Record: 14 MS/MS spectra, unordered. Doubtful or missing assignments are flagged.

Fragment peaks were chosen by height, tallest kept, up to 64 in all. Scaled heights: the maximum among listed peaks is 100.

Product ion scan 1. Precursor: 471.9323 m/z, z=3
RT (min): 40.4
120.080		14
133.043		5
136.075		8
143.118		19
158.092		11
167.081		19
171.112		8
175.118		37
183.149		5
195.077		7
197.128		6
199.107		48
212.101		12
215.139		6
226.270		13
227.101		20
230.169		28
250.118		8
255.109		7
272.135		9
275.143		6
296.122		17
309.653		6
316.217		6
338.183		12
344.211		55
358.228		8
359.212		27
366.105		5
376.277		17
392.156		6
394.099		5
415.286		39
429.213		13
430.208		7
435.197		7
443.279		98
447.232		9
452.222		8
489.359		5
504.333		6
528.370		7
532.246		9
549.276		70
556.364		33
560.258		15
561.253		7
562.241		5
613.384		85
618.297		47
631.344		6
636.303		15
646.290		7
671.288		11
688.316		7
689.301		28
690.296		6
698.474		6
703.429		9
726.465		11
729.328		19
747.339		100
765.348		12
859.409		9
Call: (+229.16)-NVIGLQMGT(-18.01)NR, probability 80%
Annotation: 158.092 is y1-NH3, 175.118 is y1, 230.169 is cleaved tag, 255.109 is internal-GT(-18.01)N, 272.135 is y2-NH3, 316.217 is a1, 344.211 is b1, 415.286 is a2, 430.208 is internal-GLQM, 443.279 is b2, 528.370 is a3, 556.364 is b3, 560.258 is y5, 613.384 is b4, 671.288 is y6-NH3, 688.316 is y6, 698.474 is a5, 726.465 is b5

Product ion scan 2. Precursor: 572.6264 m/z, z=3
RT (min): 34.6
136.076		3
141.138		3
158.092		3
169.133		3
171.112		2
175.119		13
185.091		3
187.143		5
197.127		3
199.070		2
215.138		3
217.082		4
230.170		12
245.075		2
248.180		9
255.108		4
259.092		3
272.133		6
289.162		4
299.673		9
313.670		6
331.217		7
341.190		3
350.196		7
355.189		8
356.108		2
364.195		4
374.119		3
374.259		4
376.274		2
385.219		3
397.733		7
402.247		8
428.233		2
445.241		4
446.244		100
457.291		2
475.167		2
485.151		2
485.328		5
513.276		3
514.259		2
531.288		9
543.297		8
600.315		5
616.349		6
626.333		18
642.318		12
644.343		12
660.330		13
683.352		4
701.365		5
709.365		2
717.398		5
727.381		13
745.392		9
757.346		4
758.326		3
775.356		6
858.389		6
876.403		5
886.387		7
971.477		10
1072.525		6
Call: (+229.16)-TDPTT(-18.01)LTDEEINR, probability 55%; else (+229.16)-TDPTTLT(-18.01)DEEINR, probability 25%; else (+229.16)-TDPT(-18.01)TLTDEEINR, probability 5%
Positional isomers that this scan does not fully resolve.
Annotation (first sequence): 158.092 is y1-NH3, 169.133 is internal-T(-18.01)L-CO, 175.119 is y1, 185.091 is internal-TT(-18.01), 187.143 is internal-LT-CO, 197.127 is internal-T(-18.01)L, 199.070 is internal-TD-H2O, 215.138 is internal-LT, 217.082 is internal-TD, 230.170 is cleaved tag, 245.075 is internal-DE, 259.092 is internal-EE, 272.133 is y2-NH3, 289.162 is y2, 331.217 is b1, 356.108 is internal-DEE-H2O, 374.119 is internal-DEE, 385.219 is y3-NH3, 402.247 is y3, 428.233 is b2-H2O, 446.244 is b2, 475.167 is internal-TDEE, 513.276 is y4-H2O, 514.259 is y4-NH3, 531.288 is y4, 543.297 is b3, 616.349 is a4, 626.333 is b4-H2O, 642.318 is y5-H2O, 644.343 is b4, 660.330 is y5, 709.365 is b5-H2O, 727.381 is b5, 757.346 is y6-H2O, 758.326 is y6-NH3, 775.356 is y6, 858.389 is y7-H2O, 876.403 is y7, 971.477 is y8-H2O, 1072.525 is y9

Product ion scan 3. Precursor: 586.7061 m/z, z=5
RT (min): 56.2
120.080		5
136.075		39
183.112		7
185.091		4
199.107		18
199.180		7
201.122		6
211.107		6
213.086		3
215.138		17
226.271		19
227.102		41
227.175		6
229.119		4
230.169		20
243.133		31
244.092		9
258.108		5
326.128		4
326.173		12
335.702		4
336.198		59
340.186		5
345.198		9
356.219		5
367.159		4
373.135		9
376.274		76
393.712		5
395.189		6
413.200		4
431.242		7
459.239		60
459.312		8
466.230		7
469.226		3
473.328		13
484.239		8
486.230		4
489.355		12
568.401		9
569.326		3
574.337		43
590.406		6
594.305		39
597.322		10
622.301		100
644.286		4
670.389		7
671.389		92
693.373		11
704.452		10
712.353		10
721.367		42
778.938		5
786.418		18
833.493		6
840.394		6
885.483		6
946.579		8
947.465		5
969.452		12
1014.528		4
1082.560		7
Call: (+229.16)-DNYVPEVSALDQEIIEVDPDT(-18.01)K(+229.16), probability 85%
Annotation: 136.075 is immonium Y, 185.091 is internal-DP-CO, 199.107 is internal-PE-CO, 199.180 is internal-II-CO, 201.122 is internal-EV-CO, 211.107 is internal-EV-H2O, 213.086 is internal-DP, 215.138 is internal-EI-CO, 227.102 is internal-PE, 227.175 is internal-II, 229.119 is internal-EV, 230.169 is cleaved tag, 243.133 is internal-EI, 244.092 is internal-DQ, 258.108 is internal-QE, 326.173 is internal-VPE, 336.198 is y4^2, 345.198 is b1, 356.219 is internal-EII, 373.135 is internal-DQE, 376.274 is y1, 393.712 is y5^2, 413.200 is internal-PEVS, 431.242 is a2, 459.239 is b2, 459.312 is y2, 484.239 is internal-PEVSA, 574.337 is y3, 594.305 is a3, 597.322 is internal-PEVSAL, 622.301 is b3, 671.389 is y4, 693.373 is a4, 721.367 is b4, 786.418 is y5, 885.483 is y6, 947.465 is b6, 1014.528 is y7

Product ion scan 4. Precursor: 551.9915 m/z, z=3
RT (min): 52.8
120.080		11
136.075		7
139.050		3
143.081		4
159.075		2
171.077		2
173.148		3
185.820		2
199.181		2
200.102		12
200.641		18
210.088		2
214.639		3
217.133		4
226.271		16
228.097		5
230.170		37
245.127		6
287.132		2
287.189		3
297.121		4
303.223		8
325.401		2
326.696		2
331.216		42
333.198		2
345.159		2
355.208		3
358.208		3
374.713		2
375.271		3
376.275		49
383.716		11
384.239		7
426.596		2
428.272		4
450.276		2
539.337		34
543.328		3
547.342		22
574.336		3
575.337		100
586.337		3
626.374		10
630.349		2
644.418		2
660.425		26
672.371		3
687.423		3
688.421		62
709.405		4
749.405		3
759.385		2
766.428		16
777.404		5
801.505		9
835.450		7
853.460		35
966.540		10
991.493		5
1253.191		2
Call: (+229.16)-TPFLLSGT(-18.01)SYK(+229.16), probability 85%
Annotation: 120.080 is immonium F, 136.075 is immonium Y, 143.081 is internal-T(-18.01)S-CO, 171.077 is internal-T(-18.01)S, 210.088 is internal-SGT(-18.01)-H2O, 217.133 is internal-PF-CO, 228.097 is internal-SGT(-18.01), 230.170 is cleaved tag, 245.127 is internal-PF, 303.223 is a1, 331.216 is b1, 355.208 is y4^2, 374.713 is y5-H2O^2, 376.275 is y1, 383.716 is y5^2, 428.272 is b2, 539.337 is y2, 547.342 is a3, 575.337 is b3, 626.374 is y3, 660.425 is a4, 688.421 is b4, 709.405 is y4, 749.405 is y5-NH3, 766.428 is y5, 801.505 is b5, 835.450 is y6-H2O, 853.460 is y6, 966.540 is y7

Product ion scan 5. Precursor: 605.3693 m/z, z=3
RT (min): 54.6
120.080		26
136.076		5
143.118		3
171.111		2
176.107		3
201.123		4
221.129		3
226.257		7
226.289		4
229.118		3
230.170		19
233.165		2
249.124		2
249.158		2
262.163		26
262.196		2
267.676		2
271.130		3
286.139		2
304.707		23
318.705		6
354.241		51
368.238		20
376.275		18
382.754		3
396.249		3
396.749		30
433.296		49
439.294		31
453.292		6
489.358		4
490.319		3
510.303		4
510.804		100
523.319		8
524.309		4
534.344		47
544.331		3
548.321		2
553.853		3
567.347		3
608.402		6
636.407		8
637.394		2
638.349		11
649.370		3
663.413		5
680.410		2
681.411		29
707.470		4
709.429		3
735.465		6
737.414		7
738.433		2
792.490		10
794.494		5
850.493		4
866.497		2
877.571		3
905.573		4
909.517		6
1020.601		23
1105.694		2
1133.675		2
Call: (+229.16)-VH(+57.02)LVGIDIFTGK(+229.16), probability 75%
Annotation: 120.080 is immonium F, 143.118 is internal-GI-CO, 171.111 is internal-GI, 201.123 is internal-ID-CO, 221.129 is internal-FT-CO, 229.118 is internal-ID, 230.170 is cleaved tag, 249.124 is internal-FT, 262.163 is b2^2, 267.676 is y3^2, 286.139 is internal-GID, 318.705 is b3^2, 368.238 is b4^2, 376.275 is y1, 396.749 is b5^2, 433.296 is y2, 453.292 is b6^2, 510.804 is b7^2, 523.319 is b2, 534.344 is y3, 567.347 is b8^2, 608.402 is a3, 636.407 is b3, 637.394 is y10-H2O^2, 681.411 is y4, 707.470 is a4, 735.465 is b4, 792.490 is b5, 794.494 is y5, 905.573 is b6, 909.517 is y6, 1020.601 is b7, 1105.694 is a8, 1133.675 is b8

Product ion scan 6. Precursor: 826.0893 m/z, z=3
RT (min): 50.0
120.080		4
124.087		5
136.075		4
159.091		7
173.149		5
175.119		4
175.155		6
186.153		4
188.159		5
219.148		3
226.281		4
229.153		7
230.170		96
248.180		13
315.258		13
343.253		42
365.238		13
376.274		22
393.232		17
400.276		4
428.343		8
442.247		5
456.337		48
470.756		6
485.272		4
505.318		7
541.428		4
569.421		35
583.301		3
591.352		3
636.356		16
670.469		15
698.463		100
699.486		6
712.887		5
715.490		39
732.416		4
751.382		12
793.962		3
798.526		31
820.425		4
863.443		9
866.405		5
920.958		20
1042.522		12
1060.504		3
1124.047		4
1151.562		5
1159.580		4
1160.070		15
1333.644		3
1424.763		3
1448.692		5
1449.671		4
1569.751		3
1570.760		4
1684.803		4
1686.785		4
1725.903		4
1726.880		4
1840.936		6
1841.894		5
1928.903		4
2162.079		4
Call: (+229.16)-YPIEH(+57.02)GIITNWDDMEK(+229.16), probability 70%
Annotation: 136.075 is immonium Y, 159.091 is immonium W, 230.170 is cleaved tag, 365.238 is a1, 376.274 is y1, 393.232 is b1, 505.318 is y2, 636.356 is y3, 712.887 is b10^2, 732.416 is b4, 751.382 is y4, 820.425 is precursor-NH3^3, 863.443 is b12^2, 866.405 is y5, 920.958 is b13^2, 1042.522 is y15^2, 1424.763 is b10, 1725.903 is b12, 1840.936 is b13

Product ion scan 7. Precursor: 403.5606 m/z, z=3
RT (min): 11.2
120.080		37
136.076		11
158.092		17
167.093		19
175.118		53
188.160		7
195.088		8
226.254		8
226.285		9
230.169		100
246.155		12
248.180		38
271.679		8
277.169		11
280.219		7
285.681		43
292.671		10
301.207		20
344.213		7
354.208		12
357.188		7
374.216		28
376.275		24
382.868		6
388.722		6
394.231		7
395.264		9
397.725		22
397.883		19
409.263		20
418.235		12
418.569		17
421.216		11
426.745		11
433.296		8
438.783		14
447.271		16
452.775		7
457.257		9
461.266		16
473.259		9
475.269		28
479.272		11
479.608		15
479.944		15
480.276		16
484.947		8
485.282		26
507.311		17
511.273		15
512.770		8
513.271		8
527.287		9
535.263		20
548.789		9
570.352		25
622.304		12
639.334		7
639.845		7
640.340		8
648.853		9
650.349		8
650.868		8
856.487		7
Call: (+229.16)-ALS(-18.01)SQHQAR, probability 45%; else (+229.16)-ALSS(-18.01)QHQAR, probability 45%
Positional isomers that this scan does not fully resolve.
Annotation (first sequence): 158.092 is y1-NH3, 175.118 is y1, 230.169 is cleaved tag, 246.155 is y2, 301.207 is b1, 357.188 is y3-NH3, 374.216 is y3, 397.883 is precursor-NH3^3, 418.235 is b6^2, 473.259 is b7-H2O^2, 511.273 is y4, 570.352 is b4, 622.304 is y5-NH3, 639.334 is y5

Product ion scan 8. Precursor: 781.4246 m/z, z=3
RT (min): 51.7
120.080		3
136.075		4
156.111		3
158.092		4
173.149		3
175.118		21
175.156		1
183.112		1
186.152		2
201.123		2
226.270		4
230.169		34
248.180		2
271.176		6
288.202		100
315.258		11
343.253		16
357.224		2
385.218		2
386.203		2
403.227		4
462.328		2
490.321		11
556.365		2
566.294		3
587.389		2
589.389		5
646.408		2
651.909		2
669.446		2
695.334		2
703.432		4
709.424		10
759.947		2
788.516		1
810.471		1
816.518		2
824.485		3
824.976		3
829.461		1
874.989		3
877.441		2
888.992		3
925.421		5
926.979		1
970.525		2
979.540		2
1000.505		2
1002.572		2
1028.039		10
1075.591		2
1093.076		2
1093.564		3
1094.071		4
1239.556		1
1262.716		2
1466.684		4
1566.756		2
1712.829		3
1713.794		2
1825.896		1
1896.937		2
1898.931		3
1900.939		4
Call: (+229.16)-IFVGGIK(+229.16)EDTEEYN(+0.98)LR, probability 99%
Annotation: 120.080 is immonium F, 136.075 is immonium Y, 158.092 is y1-NH3, 175.118 is y1, 230.169 is cleaved tag, 271.176 is y2-NH3, 288.202 is y2, 315.258 is a1, 343.253 is b1, 385.218 is y3-H2O, 386.203 is y3-NH3, 403.227 is y3, 462.328 is a2, 490.321 is b2, 566.294 is y4, 587.389 is b7^2, 589.389 is b3, 646.408 is b4, 651.909 is b8^2, 695.334 is y5, 703.432 is b5, 709.424 is b9^2, 759.947 is b10^2, 788.516 is a6, 816.518 is b6, 877.441 is y13^2, 888.992 is b12^2, 925.421 is y7, 926.979 is y14^2, 970.525 is b13^2, 1000.505 is y15^2, 1028.039 is b14^2

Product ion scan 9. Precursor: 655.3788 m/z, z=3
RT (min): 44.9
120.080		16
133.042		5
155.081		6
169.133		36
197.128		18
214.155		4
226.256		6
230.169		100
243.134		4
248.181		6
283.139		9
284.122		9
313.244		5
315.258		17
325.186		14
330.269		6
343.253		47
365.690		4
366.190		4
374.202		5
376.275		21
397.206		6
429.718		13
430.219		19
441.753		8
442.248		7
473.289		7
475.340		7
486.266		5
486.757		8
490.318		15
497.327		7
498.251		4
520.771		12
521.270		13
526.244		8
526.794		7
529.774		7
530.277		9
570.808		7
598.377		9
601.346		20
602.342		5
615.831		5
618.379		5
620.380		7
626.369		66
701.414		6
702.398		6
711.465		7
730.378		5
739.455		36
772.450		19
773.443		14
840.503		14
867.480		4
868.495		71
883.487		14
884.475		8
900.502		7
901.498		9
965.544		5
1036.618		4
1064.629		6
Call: (+229.16)-LPGELEPVQAT(-18.01)QNK(+229.16), probability 90%
Annotation: 155.081 is internal-PG, 169.133 is internal-PV-CO, 197.128 is internal-PV, 230.169 is cleaved tag, 243.134 is internal-EL, 283.139 is internal-QAT(-18.01), 284.122 is internal-PGE, 315.258 is a1, 325.186 is internal-PVQ, 343.253 is b1, 376.275 is y1, 397.206 is internal-PGEL, 441.753 is y6-H2O^2, 442.248 is y6-NH3^2, 473.289 is y2-NH3, 490.318 is y2, 497.327 is b3, 598.377 is a4, 601.346 is y3-NH3, 618.379 is y3, 626.369 is b4, 701.414 is y4, 739.455 is b5, 772.450 is y5, 840.503 is a6, 868.495 is b6, 883.487 is y6-NH3, 900.502 is y6, 965.544 is b7

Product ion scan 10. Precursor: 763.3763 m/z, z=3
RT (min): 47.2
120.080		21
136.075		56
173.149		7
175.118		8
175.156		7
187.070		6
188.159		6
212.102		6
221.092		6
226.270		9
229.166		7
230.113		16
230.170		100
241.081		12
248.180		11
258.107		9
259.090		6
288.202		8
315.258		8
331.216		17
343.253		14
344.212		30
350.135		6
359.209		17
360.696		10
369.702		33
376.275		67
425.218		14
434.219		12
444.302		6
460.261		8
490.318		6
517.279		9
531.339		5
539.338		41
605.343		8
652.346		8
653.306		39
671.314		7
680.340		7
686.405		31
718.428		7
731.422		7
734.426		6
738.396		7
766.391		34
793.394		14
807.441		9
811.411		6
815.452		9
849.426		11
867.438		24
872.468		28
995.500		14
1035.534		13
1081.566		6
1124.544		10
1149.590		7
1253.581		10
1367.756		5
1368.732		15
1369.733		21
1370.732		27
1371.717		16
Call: (+229.16)-NPDD(-18.01)ITQEEYGEFYK(+229.16), probability 45%; else (+229.16)-NPD(-18.01)DITQEEYGEFYK(+229.16), probability 45%
Positional isomers that this scan does not fully resolve.
Annotation (first sequence): 120.080 is immonium F, 136.075 is immonium Y, 187.070 is internal-GE, 212.102 is internal-TQ-H2O, 221.092 is internal-YG, 230.113 is internal-TQ, 230.170 is cleaved tag, 241.081 is internal-EE-H2O, 258.107 is internal-QE, 259.090 is internal-EE, 344.212 is b1, 350.135 is internal-EYG, 376.275 is y1, 539.338 is y2, 653.306 is b4, 686.405 is y3, 738.396 is a5, 766.391 is b5, 815.452 is y4, 849.426 is b6-H2O, 867.438 is b6, 872.468 is y5, 995.500 is b7, 1035.534 is y6, 1124.544 is b8, 1253.581 is b9

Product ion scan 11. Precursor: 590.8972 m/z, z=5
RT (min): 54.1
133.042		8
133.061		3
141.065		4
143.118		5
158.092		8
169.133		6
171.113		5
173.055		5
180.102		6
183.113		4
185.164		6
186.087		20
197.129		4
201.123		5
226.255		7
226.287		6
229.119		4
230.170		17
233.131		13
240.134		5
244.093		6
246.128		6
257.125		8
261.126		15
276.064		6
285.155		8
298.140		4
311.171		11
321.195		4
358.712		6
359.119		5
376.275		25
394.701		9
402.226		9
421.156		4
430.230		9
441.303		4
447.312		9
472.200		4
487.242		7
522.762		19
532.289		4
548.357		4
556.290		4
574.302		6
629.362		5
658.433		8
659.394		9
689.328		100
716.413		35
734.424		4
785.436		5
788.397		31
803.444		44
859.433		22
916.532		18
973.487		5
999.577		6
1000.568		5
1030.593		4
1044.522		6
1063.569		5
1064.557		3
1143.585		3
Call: (+229.16)-AEGSDVANAVLDGADC(+57.02)IM(+15.99)LSGE(-18.01)TAK(+229.16), probability 55%; else (+229.16)-AEGSDVANAVLDGADC(+57.02)IM(+15.99)LSGET(-18.01)AK(+229.16), probability 20%; else (+229.16)-AEGSDVANAVLDGADC(+57.02)IM(+15.99)LS(-18.01)GETAK(+229.16), probability 10%
Positional isomers that this scan does not fully resolve.
Annotation (first sequence): 133.042 is immonium C(cam), 143.118 is internal-VA-CO, 158.092 is internal-AN-CO, 171.113 is internal-VA, 173.055 is internal-DG, 183.113 is internal-LS-H2O, 186.087 is internal-AN, 201.123 is internal-LS, 229.119 is internal-LD, 230.170 is cleaved tag, 233.131 is internal-IM(+15.99)-CO, 244.093 is internal-DGA, 257.125 is internal-ANA, 261.126 is internal-IM(+15.99), 276.064 is internal-DC(+57.02), 285.155 is internal-VAN, 321.195 is y4-H2O^2, 358.712 is y5^2, 359.119 is internal-DGAD, 376.275 is y1, 402.226 is y6^2, 421.156 is internal-C(+57.02)IM(+15.99), 447.312 is y2, 532.289 is y8^2, 548.357 is y3, 556.290 is b4-H2O, 574.302 is b4, 659.394 is y4, 689.328 is b5, 716.413 is y5, 785.436 is y6-H2O, 788.397 is b6, 803.444 is y6, 859.433 is b7, 916.532 is y7, 973.487 is b8, 1044.522 is b9, 1063.569 is y8, 1143.585 is b10

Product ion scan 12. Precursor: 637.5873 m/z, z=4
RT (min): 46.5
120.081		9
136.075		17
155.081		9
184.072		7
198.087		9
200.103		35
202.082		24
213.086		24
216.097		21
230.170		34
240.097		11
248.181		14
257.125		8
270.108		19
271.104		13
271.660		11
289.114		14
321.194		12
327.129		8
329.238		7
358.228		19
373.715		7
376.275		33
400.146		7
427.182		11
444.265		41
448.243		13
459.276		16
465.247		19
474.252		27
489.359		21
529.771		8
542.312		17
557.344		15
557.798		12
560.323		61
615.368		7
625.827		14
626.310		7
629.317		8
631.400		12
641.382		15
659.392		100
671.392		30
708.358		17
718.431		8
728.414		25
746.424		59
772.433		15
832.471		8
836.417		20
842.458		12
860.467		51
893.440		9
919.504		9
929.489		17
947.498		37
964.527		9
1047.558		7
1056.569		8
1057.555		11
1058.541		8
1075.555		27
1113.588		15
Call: (+229.16)-VDINTPDVDVHGPDW(+31.99)HLK(+229.16), probability 85%
Annotation: 230.170 is cleaved tag, 329.238 is b1, 376.275 is y1, 444.265 is b2, 489.359 is y2, 557.344 is b3, 625.827 is y8^2, 626.310 is y14^3, 671.392 is b4, 772.433 is b5, 1056.569 is y6, 1113.588 is y7

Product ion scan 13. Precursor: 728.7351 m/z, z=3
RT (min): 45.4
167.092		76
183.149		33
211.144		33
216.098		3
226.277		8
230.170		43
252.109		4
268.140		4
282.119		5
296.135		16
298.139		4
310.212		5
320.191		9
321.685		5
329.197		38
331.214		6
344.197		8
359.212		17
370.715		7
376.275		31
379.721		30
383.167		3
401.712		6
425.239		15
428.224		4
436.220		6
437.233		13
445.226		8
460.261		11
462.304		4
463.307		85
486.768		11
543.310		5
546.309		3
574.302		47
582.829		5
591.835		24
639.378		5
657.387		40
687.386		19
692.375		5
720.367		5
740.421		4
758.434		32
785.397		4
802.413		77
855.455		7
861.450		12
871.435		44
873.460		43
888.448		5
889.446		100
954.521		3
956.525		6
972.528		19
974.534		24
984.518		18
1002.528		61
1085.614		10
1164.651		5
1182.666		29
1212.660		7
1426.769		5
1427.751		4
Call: (+229.16)-ETNLDSLPLVDTH(+57.02)SK(+229.16), probability 90%
Annotation: 183.149 is internal-LP-CO, 211.144 is internal-LP, 216.098 is internal-TN, 230.170 is cleaved tag, 268.140 is internal-TH(+57.02)-CO, 282.119 is internal-H(+57.02)S, 296.135 is internal-TH(+57.02), 310.212 is internal-PLV, 320.191 is y3-H2O^2, 329.197 is y3^2, 331.214 is a1, 359.212 is b1, 370.715 is y4-H2O^2, 376.275 is y1, 379.721 is y4^2, 383.167 is internal-TH(+57.02)S, 425.239 is internal-PLVD, 428.224 is y5-H2O^2, 437.233 is y5^2, 460.261 is b2, 463.307 is y2, 486.768 is y6^2, 543.310 is y7^2, 546.309 is a3, 574.302 is b3, 582.829 is y8-H2O^2, 591.835 is y8^2, 639.378 is y3-H2O, 657.387 is y3, 687.386 is b4, 720.367 is internal-PLVDTH(+57.02), 740.421 is y4-H2O, 758.434 is y4, 802.413 is b5, 855.455 is y5-H2O, 861.450 is b13^2, 871.435 is b6-H2O, 873.460 is y5, 889.446 is b6, 954.521 is y6-H2O, 972.528 is y6, 974.534 is a7, 984.518 is b7-H2O, 1002.528 is b7, 1085.614 is y7, 1164.651 is y8-H2O, 1182.666 is y8, 1212.660 is b9, 1426.769 is b11

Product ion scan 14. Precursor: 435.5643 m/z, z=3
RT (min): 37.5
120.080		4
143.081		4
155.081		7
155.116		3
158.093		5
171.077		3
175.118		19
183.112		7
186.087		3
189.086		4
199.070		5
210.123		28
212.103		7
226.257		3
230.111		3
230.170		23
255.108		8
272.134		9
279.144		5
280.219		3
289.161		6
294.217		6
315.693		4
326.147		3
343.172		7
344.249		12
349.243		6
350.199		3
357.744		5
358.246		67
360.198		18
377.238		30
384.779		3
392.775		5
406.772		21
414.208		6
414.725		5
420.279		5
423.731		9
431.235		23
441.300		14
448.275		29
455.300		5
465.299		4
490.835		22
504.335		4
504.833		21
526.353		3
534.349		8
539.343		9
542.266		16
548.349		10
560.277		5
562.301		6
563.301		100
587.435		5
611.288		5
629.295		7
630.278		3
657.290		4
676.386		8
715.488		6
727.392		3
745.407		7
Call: (+229.16)-FADLS(-18.01)EAANR, probability 90%
Annotation: 120.080 is immonium F, 143.081 is internal-AA, 155.116 is internal-LS(-18.01)-CO, 158.093 is y1-NH3, 171.077 is internal-S(-18.01)E-CO, 175.118 is y1, 183.112 is internal-LS(-18.01), 186.087 is internal-AN, 199.070 is internal-S(-18.01)E, 230.170 is cleaved tag, 272.134 is y2-NH3, 289.161 is y2, 343.172 is y3-NH3, 349.243 is a1, 360.198 is y3, 377.238 is b1, 414.208 is y4-NH3, 420.279 is a2, 431.235 is y4, 448.275 is b2, 542.266 is y5-H2O, 560.277 is y5, 563.301 is b3, 611.288 is y6-H2O, 629.295 is y6, 676.386 is b4, 727.392 is b5-H2O, 745.407 is b5

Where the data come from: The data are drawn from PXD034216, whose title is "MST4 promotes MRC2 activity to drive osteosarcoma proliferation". Sample origin: Homo sapiens. Conditions of this sample: strain: SaOS-2; material: osteosarcoma cells; tmt mix: MST4 overexpression and empty vector control, three replicates each. Enzyme used for proteolysis: trypsin. Setup: Orbitrap Fusion, HCD.